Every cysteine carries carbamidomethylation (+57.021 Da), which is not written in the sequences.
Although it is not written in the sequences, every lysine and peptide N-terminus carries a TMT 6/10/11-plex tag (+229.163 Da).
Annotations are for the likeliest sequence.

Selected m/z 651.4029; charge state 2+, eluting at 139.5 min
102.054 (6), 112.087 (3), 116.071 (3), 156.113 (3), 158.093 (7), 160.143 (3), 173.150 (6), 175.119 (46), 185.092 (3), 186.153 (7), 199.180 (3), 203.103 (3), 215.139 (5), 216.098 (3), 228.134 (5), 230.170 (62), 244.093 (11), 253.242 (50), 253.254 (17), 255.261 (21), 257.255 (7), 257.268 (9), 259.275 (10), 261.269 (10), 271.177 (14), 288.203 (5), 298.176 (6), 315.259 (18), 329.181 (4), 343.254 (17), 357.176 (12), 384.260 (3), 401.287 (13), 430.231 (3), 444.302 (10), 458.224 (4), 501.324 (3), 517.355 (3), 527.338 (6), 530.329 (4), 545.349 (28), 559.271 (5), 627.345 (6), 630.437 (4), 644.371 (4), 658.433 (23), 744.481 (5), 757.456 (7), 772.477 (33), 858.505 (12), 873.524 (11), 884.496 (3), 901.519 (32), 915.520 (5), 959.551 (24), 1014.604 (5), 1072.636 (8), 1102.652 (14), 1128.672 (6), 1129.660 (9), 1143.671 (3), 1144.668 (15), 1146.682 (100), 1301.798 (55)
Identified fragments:
  102.054 E immonium
  112.087 R-NH3 immonium
  158.093 y1-NH3
  175.119 y1
  230.170 tag ion
  271.177 y2-NH3
  288.203 y2
  315.259 a1
  329.181 internal TLN
  343.254 b1
  357.176 internal LNE
  384.260 y3-NH3
  401.287 y3
  430.231 internal TTLN
  444.302 b2
  458.224 internal TLNE
  517.355 a3
  527.338 b3-H2O
  530.329 y4
  545.349 b3
  627.345 y5-NH3
  630.437 a4
  644.371 y5
  658.433 b4
  744.481 a5
  757.456 y6
  772.477 b5
  858.505 y7
  873.524 a6
  884.496 b6-NH3
  901.519 b6
  959.551 y8
  1014.604 b7
  1301.798 parent
Best match: ITTLNELLR
Chance of being right: 0.99
Calculated mass: 1300.7917 Da; Precursor mass error: -0.4 ppm; Bond coverage: 8 of 8; Species: Cyprinodon variegatus; Order not shown by the fragments: none

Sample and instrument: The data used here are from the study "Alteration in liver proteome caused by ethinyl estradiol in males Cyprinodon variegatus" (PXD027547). Species of origin: Cyprinodon variegatus. The digestion used trypsin. Run on LTQ Orbitrap Elite.